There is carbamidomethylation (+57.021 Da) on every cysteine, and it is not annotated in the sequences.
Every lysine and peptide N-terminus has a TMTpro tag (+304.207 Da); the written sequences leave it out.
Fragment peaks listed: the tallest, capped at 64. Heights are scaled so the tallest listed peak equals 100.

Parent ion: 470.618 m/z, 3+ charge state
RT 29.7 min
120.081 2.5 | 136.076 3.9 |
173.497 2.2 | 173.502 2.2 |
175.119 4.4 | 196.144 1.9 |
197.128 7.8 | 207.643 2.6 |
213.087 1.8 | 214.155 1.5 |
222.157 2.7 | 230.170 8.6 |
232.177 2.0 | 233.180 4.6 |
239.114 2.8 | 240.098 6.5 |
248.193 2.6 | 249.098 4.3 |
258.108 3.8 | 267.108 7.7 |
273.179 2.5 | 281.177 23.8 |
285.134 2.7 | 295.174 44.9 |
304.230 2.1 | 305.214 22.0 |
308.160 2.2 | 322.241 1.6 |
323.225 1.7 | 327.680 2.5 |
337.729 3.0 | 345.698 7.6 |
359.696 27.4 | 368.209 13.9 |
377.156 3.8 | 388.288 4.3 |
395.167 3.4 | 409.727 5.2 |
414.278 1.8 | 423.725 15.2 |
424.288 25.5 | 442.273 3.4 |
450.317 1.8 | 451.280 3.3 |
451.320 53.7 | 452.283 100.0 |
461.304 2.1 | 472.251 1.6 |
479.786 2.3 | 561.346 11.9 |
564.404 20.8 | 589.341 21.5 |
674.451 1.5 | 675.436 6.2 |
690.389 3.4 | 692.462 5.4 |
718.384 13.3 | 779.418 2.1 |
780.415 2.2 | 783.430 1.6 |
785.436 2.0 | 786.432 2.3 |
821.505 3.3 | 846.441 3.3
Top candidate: FHGAELK
Posterior probability: 80%
Annotated peaks: 120.081 is F immonium, 240.098 is internal GAE-H2O, 258.108 is internal GAE, 295.174 is b2 2+, 305.214 is tag ion, 395.167 is internal HGAE, 423.725 is b5 2+, 424.288 is a1, 451.320 is y1, 452.283 is b1, 479.786 is y6 2+, 561.346 is a2, 564.404 is y2, 589.341 is b2, 675.436 is y3-H2O, 821.505 is y5, 846.441 is b5

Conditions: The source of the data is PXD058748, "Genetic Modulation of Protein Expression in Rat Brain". Material from Rattus norvegicus was analysed. Experimental condition: material: whole brain. Peptides were generated by digestion with trypsin. Measured on Orbitrap Fusion (HCD).